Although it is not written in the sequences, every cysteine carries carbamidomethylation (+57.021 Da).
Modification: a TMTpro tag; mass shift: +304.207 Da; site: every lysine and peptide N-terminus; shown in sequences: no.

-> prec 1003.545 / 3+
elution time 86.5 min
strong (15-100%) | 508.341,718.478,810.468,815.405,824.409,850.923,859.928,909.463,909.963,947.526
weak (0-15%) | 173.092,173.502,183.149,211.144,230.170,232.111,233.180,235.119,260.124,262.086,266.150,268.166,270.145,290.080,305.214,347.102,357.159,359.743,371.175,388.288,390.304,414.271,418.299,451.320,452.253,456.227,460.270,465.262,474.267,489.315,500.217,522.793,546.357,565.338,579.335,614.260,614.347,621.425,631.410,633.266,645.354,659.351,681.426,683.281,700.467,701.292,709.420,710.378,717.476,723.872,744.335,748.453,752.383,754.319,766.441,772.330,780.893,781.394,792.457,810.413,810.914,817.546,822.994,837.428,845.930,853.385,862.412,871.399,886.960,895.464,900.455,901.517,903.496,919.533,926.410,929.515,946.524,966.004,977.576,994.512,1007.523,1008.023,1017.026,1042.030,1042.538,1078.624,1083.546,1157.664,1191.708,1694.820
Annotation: 451.320 [y1 +K], 508.341 [y2 +G], 621.425 [y3 +L], 718.478 [y4 +P], 359.743 [y4++], 817.546 [y5 +V], 977.576 [y6 +C], 1078.624 [y7 +T], 1191.708 [y8 +L], 418.299 [b1 +L], 546.357 [b2 +Q], 709.420 [b3 +Y], 810.468 [b4 +T], 947.526 [b5 +H], 474.267 [b5++], 522.793 [b6++ +P], 1157.664 [b7 +L], 579.335 [b7++], 659.351 [b8++ +C], 723.872 [b9++ +E], 752.383 [b10++ +G], 780.893 [b11++ +G], 824.409 [b12++ +S], 859.928 [b13++ +A], 909.463 [b14++ +V], 966.004 [b15++ +L], 700.467 [y4-H2O], 792.457 [b4-H2O], 929.515 [b5-H2O], 465.262 [b5-H2O++], 815.405 [b12-H2O++], 850.923 [b13-H2O++], 900.455 [b14-H2O++], 1007.523 [b16-H2O++], 1008.023 [b16-NH3++], 390.304 [a1], 681.426 [a3], 919.533 [a5], 183.149 [internal PL-CO], 211.144 [internal PL], 235.119 [internal HP], 262.086 [internal TC], 268.166 [internal PLG], 290.080 [internal CE], 347.102 [internal CEG], 357.159 [internal CVP], 371.175 [internal PLC], 500.217 [internal PLCE], 614.260 [internal PLCEGG], 305.214 [whole tag], 781.394 [b11++ isotope], 909.963 [b14++ isotope]
First choice: LQYTHPLCEGGSAVLTCVPLGK [99%]
Mods: only the fixed ones
Share of listed intensity explained: 81%
Bonds covered: 21 of 21
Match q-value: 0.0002
Organism: Rattus norvegicus
Measured neutral mass: 3007.613 Da

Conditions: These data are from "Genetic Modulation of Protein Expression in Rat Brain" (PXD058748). The biological source of the sample is Rattus norvegicus. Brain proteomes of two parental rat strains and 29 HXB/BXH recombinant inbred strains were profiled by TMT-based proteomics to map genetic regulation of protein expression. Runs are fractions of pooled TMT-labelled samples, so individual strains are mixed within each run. The sample: material: whole brain. Protease used: trypsin. The spectra come from Orbitrap Fusion, and fragmentation was by HCD.